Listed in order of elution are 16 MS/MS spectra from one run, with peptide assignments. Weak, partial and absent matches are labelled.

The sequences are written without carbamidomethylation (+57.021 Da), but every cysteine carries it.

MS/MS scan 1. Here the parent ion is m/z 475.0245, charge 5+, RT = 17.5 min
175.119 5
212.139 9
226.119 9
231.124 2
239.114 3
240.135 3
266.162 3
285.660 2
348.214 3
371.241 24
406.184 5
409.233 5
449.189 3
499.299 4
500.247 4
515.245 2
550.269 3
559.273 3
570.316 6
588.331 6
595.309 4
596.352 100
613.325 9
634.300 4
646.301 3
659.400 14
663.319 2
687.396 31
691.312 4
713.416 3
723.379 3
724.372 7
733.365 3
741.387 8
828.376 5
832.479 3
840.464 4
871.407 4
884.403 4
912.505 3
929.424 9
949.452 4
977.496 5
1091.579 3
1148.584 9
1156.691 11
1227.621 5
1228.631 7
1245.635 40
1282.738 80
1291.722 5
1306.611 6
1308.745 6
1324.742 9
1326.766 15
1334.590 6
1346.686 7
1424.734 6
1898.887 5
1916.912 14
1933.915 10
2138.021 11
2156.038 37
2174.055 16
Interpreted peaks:
- y12, 1245.635
- y21-H3PO4, 2174.055
- y18-H2O, 1916.912
- b3-H3PO4, 226.119
- y5, 613.325
- y11, 1148.584
- y6, 741.387
- y13, 1346.686
- y6-NH3, 724.372
- y12-NH3, 1228.631
- PGGGH internal, 406.184
- y12-H2O, 1227.621
- y4, 500.247
- y5-H2O, 595.309
- y7, 840.464
- y10, 1091.579
- y14-H2O^2, 733.365
- y6-H2O, 723.379
- y2-H2O, 266.162
Potential peptides: {"VGS(ph)LENAHHTPGGGHVQIESHK": 0.65, "VGSLENAHHT(ph)PGGGHVQIESHK": 0.25}
Source protein: Microtubule-associated protein (LOC113108378, A0A6P6Q501)
Protein positions: 1627-1648
Observed mass: 2370.086 Da

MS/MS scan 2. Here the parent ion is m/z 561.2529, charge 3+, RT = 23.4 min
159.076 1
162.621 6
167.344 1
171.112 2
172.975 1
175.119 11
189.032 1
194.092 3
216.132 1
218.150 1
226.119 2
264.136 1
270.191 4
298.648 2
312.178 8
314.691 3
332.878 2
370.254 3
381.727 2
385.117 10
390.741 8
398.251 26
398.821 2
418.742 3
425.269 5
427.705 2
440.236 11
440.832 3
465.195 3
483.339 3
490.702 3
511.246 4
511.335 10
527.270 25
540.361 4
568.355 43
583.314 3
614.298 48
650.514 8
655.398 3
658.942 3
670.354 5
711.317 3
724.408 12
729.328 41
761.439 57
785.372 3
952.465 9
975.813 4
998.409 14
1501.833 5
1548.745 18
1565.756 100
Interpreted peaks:
- y5, 614.298
- b5, 568.355
- y6, 729.328
- b3, 398.251
- y4, 527.270
- b7-H3PO4, 724.408
- y1, 175.119
- y3, 440.236
- b4, 511.335
- y2, 312.178
- a5, 540.361
- b2, 270.191
- y8-H3PO4^2, 465.195
- y6-H2O, 711.317
- a3, 370.254
- a4, 483.339
- LG internal, 171.112
- y5-H2O^2, 298.648
- y4^2, 264.136
Potential peptides: {"RLQLGSS(ph)MDSSQHR": 0.95}
Error: -2.0 ppm
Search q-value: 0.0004
Source protein: Calcium/calmodulin-dependent protein kinase type 1D-like isoform X1 (LOC113066699, A0A6P6MCP5)
Protein positions: 323-336
Observed mass: 1680.737 Da

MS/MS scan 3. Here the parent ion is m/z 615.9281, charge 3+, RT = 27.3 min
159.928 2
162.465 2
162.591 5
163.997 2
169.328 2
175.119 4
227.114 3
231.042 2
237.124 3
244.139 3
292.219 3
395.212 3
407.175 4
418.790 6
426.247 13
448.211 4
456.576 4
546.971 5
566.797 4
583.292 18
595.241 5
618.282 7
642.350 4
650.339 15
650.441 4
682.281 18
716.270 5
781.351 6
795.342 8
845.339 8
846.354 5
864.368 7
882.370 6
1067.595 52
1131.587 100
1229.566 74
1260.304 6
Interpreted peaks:
- y6, 682.281
- y7, 845.339
- y6-CH4SO, 618.282
- b8-H2O, 882.370
- y5, 595.241
- b7^2, 407.175
- y1, 175.119
- y4, 448.211
- b2-NH3, 227.114
- b2, 244.139
Potential peptides: {"SRTTS(ph)LSSTYSM(ox)EGSR": 0.35, "SRTT(ph)SLSSTYSM(ox)EGSR": 0.20, "SRT(ph)TSLSSTYSM(ox)EGSR": 0.15, "SRTTSLS(ph)STYSM(ox)EGSR": 0.10}
Observed mass: 1844.762 Da

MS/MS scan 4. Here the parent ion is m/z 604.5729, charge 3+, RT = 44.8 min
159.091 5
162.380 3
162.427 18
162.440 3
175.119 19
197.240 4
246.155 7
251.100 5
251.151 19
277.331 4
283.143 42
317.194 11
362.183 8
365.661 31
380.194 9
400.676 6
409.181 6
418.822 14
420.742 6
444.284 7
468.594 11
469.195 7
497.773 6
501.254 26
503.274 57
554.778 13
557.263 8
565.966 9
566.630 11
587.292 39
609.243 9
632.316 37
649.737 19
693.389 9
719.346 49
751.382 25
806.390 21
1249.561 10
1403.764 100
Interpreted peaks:
- y4, 503.274
- y6, 719.346
- y5, 632.316
- b2, 251.151
- y1, 175.119
- y3, 317.194
- b3, 380.194
- b5-H3PO4, 609.243
- b3-H2O, 362.183
- y2, 246.155
- immonium W, 159.091
Potential peptides: {"HLECS(ph)PDSSSEWAAR": 0.85, "HLECSPDS(ph)SSEWAAR": 0.10}
Error: -0.7 ppm
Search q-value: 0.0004
Source protein: RNA-binding protein 15 (LOC113093919, A0A6P6P2Z0)
Protein positions: 567-581
Observed mass: 1810.697 Da

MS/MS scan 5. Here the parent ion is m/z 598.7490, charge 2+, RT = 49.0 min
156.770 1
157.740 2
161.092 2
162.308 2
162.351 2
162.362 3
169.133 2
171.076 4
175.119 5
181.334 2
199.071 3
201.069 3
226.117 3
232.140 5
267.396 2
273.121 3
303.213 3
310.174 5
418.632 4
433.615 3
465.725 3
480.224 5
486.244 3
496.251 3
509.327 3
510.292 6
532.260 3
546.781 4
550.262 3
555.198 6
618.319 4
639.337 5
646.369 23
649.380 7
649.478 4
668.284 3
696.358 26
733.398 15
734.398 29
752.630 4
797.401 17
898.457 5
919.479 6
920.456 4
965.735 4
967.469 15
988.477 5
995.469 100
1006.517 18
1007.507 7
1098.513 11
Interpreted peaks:
- y6, 696.358
- y7, 797.401
- y9-H3PO4, 967.469
- y4, 510.292
- y8, 898.457
- y2, 310.174
- y5, 639.337
- b2-H3PO4, 201.069
Potential peptides: {"MS(ph)TTGESLYK": 0.98}
Error: +0.2 ppm
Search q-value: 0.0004
Source protein: DnaJ homolog subfamily C member 5-like isoform X1 (LOC113071145, A0A6P6MUN7)
Protein positions: 15-24
Observed mass: 1195.483 Da

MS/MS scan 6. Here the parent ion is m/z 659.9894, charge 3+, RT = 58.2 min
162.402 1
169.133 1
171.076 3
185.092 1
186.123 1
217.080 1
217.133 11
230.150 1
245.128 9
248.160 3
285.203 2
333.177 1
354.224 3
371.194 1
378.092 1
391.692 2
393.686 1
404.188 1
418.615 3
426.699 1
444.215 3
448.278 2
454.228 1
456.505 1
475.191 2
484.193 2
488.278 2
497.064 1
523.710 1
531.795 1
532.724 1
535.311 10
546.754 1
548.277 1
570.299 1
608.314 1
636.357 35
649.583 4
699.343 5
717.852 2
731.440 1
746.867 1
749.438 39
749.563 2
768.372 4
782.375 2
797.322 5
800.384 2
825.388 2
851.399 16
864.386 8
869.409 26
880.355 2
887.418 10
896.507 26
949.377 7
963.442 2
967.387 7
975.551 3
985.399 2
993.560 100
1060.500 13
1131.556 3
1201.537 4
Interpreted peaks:
- y9, 993.560
- y7, 749.438
- y6, 636.357
- y8, 896.507
- PF-CO internal, 217.133
- y5, 535.311
- b8-H3PO4, 887.418
- PF internal, 245.128
- b8-H2O, 967.387
- b6-H3PO4, 699.343
- b6, 797.322
- b3-H3PO4, 354.224
- y2, 248.160
- b8-H3PO4^2, 444.215
- y9-H2O, 975.551
- b8, 985.399
- b7-H2O, 880.355
- y9-H2O^2, 488.278
- b7-H3PO4, 800.384
- b8-H2O^2, 484.193
- b2, 285.203
- y4, 448.278
- b9-H2O^2, 532.724
- TD internal, 217.080
- y2-H2O, 230.150
- y10-H2O^2, 531.795
- SP internal, 185.092
Potential peptides: {"RKS(ph)ETDTSPFLTSSLTK": 0.85, "RKSET(ph)DTSPFLTSSLTK": 0.15}
Error: +0.4 ppm
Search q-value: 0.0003
Source protein: Ankyrin-2b isoform X1 (ank2b, A0A6P6PQP8)
Protein positions: 3009-3025
Observed mass: 1976.946 Da

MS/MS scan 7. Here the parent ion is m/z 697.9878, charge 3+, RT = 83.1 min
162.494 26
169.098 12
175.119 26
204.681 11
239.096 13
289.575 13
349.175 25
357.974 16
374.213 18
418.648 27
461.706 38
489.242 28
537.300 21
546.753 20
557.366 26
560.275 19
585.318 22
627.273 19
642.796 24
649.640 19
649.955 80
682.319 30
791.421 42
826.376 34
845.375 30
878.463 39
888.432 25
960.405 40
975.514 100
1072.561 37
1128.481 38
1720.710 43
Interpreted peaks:
- y9, 975.514
- y7, 791.421
- y8, 878.463
- b9-H3PO4^2, 461.706
- y10, 1072.561
- b7^2, 418.648
- y11^2, 585.318
Potential peptides: {"S(ph)M(ox)SPHSISPPPSPEIFASK": 0.60, "SM(ox)SPHSIS(ph)PPPSPEIFASK": 0.15, "SM(ox)S(ph)PHSISPPPSPEIFASK": 0.10}
Source protein: Dematin-like isoform X1 (LOC113098782, A0A6P6PGW2)
Protein positions: 78-96
Observed mass: 2090.942 Da

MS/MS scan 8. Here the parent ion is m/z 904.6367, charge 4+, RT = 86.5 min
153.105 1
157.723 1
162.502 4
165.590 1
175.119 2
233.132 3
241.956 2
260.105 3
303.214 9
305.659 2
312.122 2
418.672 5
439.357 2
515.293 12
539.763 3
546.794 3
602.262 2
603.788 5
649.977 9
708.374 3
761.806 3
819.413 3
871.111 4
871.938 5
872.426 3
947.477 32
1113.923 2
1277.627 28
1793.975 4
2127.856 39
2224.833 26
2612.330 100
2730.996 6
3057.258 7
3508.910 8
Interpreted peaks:
- y19-H3PO4, 2127.856
- b9, 947.477
- b12, 1277.627
- y4, 515.293
- y2, 303.214
- b11^2, 603.788
- b8, 819.413
- b10^2, 539.763
- a2, 233.132
- y1, 175.119
Potential peptides: {"M(ox)LPHAPGVQMQAIPEDAVQEDS(ph)GDEEDDPDKR": 0.90}
Error: -0.0 ppm
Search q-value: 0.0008
Source protein: Histone deacetylase 1 (LOC113119558, A0A6P6RGL8)
Protein positions: 373-404
Observed mass: 3614.518 Da

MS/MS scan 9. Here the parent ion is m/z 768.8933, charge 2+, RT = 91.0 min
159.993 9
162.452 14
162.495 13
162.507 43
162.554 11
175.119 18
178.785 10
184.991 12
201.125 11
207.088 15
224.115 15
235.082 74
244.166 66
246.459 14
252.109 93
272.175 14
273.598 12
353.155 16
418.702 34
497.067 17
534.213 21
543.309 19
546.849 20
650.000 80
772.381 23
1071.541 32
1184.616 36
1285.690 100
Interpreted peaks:
- y11, 1285.690
- b2, 252.109
- b2-NH3, 235.082
- y2, 244.166
- y10, 1184.616
- y9, 1071.541
- y5, 543.309
- b3, 353.155
- a2, 224.115
Potential peptides: {"NHTLNDWLLDAPK": 0.90}
Error: -0.8 ppm
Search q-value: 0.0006
Observed mass: 1535.772 Da

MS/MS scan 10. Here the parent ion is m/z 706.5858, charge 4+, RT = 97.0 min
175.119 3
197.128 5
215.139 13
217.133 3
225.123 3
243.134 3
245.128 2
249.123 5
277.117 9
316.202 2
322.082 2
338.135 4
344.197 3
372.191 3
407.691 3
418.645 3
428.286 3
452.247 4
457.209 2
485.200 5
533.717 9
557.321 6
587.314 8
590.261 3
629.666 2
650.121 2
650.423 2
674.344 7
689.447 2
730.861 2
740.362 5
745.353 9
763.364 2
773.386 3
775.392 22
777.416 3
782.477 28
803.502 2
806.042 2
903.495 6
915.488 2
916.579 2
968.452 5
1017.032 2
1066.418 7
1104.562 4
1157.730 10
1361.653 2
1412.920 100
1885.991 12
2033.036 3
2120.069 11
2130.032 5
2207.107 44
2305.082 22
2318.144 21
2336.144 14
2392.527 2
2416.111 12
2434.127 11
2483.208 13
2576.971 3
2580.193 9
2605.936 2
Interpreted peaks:
- y20-H3PO4, 2207.107
- y20, 2305.082
- y7, 775.392
- y21-H3PO4, 2336.144
- a2, 215.139
- y22-H3PO4, 2483.208
- b21-NH3, 2416.111
- y17-H3PO4, 1885.991
- y21, 2434.127
- y19-H3PO4, 2120.069
- FE internal, 277.117
- y5, 587.314
- y6, 674.344
- y8, 903.495
- y10^2, 557.321
- PV internal, 197.128
- FE-CO internal, 249.123
- y8^2, 452.247
- y14-H3PO4^2, 777.416
- y18-H3PO4, 2033.036
- y1, 175.119
- b3-H2O, 372.191
- b2, 243.134
- b2-H2O, 225.123
- y18-H3PO4^2, 1017.032
Potential peptides: {"ELFESSFGFQKQDS(ph)PIKTSPVSER": 0.98}
Error: -0.8 ppm
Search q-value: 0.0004
Source protein: Reticulon (LOC113049099, A0A6P6K797)
Protein positions: 98-121
Observed mass: 2822.314 Da

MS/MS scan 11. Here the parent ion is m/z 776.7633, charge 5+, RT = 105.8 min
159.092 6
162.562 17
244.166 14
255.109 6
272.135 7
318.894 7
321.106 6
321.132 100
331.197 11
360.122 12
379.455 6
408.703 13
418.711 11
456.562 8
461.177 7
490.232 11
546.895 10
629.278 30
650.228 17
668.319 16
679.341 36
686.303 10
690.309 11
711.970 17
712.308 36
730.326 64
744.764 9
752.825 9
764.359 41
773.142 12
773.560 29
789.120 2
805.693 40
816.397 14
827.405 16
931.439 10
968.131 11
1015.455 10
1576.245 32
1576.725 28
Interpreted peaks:
- b6, 730.326
- y6, 679.341
- b5, 629.278
- y11^2, 668.319
- y7, 816.397
- y2, 244.166
- y7^2, 408.703
- PM(ox)D internal, 360.122
- y8^2, 490.232
- y3, 331.197
- b2, 272.135
- b2-NH3, 255.109
- immonium W, 159.092
Potential peptides: {"DRWGNTPM(ox)DEAIHFGHHDVVTILQDYHNAYSPK": 0.90}
Error: -1.5 ppm
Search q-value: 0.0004
Observed mass: 3878.780 Da

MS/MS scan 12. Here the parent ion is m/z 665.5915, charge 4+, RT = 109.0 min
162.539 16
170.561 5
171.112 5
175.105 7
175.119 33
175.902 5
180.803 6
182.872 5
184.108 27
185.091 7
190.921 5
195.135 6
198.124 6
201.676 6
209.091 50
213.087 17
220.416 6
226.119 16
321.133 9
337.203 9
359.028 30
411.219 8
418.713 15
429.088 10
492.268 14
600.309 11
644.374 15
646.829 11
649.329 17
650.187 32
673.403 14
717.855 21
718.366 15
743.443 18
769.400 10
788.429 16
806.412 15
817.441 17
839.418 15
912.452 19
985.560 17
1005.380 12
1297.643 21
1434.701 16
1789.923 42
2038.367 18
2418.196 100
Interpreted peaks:
- y15, 1789.923
- y1, 175.119
- y11, 1297.643
- y12^2, 717.855
- y11^2, 649.329
- y12, 1434.701
- y6, 788.429
- b2-NH3, 226.119
- y21^3, 806.412
- y5, 673.403
- b9^2, 492.268
- y5^2, 337.203
Potential peptides: {"NKPDSSQLILEHAGSFFDEIQKR": 0.90}
Error: -1.2 ppm
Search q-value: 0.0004
Source protein: non-specific serine/threonine protein kinase (LOC113109162, A0A6P6Q539)
Protein positions: 1365-1387
Observed mass: 2658.337 Da

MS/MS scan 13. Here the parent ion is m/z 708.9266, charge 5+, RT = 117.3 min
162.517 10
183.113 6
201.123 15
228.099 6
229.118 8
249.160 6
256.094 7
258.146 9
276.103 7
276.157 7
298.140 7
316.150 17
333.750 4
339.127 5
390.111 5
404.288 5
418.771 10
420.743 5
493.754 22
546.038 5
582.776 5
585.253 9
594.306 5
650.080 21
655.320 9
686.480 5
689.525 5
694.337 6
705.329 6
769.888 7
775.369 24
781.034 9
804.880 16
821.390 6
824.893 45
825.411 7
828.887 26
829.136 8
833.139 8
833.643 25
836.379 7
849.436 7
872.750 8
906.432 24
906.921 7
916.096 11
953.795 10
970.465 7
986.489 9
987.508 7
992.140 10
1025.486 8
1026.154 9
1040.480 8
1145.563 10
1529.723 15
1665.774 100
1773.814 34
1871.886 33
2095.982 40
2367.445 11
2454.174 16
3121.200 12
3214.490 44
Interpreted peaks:
- y14, 1773.814
- y8^2, 493.754
- b3, 316.150
- a2, 201.123
- b6-H2O, 585.253
- y8, 986.489
- y2-H2O, 258.146
- y17-NH3^2, 1040.480
- b2, 229.118
- y7, 849.436
- b3-H2O, 298.140
- y2, 276.157
- y13-NH3^2, 821.390
- precursor-H2O^5, 705.329
Potential peptides: {"IDSATDLEY(ph)LKDSHVDQLYMHHMETLVEK": 0.35, "IDSATDLEYLKDS(ph)HVDQLYMHHMETLVEK": 0.10, "IDSAT(ph)DLEYLKDSHVDQLYMHHMETLVEK": 0.05, "IDSATDLEYLKDSHVDQLY(ph)MHHMETLVEK": 0.05}
Observed mass: 3539.597 Da

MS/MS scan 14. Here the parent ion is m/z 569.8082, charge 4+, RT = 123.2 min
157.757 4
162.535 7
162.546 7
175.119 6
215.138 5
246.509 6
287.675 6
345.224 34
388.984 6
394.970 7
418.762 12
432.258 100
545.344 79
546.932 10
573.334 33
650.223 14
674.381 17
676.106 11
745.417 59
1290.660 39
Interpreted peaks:
- y4, 432.258
- y5, 545.344
- y7, 745.417
- b10, 1290.660
- y3, 345.224
- y6, 674.381
- y1, 175.119
Potential peptides: {"IKELQKEYEEIQAELSGLR": 0.90}
Error: -1.0 ppm
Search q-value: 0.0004
Source protein: Sarcolemma associated protein b isoform X1 (slmapb, A0A6P6MNP9)
Protein positions: 299-317
Observed mass: 2275.204 Da

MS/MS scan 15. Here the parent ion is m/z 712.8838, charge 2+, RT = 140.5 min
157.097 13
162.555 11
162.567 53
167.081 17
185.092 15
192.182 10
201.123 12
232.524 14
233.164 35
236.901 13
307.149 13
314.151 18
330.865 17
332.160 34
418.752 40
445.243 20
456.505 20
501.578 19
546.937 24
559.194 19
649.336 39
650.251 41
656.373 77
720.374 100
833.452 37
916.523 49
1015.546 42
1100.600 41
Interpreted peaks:
- y6, 720.374
- y6-CH4SO, 656.373
- y8-CH4SO, 916.523
- y5, 649.336
- y7, 833.452
- a2, 233.164
- PSF internal, 332.160
- b4, 445.243
- PSF-H2O internal, 314.151
Potential peptides: {"FLPSFLAVDLM(ox)R": 0.90}
Error: -0.2 ppm
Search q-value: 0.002
Source protein: N(4)-(Beta-N-acetylglucosaminyl)-L-asparaginase (aga, A0A6P6QT85)
Protein positions: 257-268
Observed mass: 1423.753 Da

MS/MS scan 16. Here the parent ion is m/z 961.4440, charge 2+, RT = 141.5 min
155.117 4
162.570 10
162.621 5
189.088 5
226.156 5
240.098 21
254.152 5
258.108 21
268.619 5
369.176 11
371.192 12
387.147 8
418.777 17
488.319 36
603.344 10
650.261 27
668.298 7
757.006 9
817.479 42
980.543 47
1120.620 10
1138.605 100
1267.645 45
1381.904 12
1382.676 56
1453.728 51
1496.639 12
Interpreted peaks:
- y10, 1138.605
- y12, 1382.676
- y13, 1453.728
- y8, 980.543
- y11, 1267.645
- y7, 817.479
- y4, 488.319
- b3-H3PO4, 258.108
- b4-H3PO4, 371.192
- y10-H2O, 1120.620
- y5, 603.344
- b2, 189.088
Potential peptides: {"TSS(ph)IADEGTYTLDSIIR": 0.70, "TS(ph)SIADEGTYTLDSIIR": 0.20, "T(ph)SSIADEGTYTLDSIIR": 0.05}
Observed mass: 1920.873 Da

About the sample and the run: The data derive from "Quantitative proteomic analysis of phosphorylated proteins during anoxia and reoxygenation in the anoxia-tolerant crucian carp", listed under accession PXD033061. Material from Carassius carassius was analysed. Sample details: material: brain; extract: phosphopeptides (TiO2 enrichment). The proteins underwent trypsin digestion. The experiment used Q Exactive as its mass spectrometer.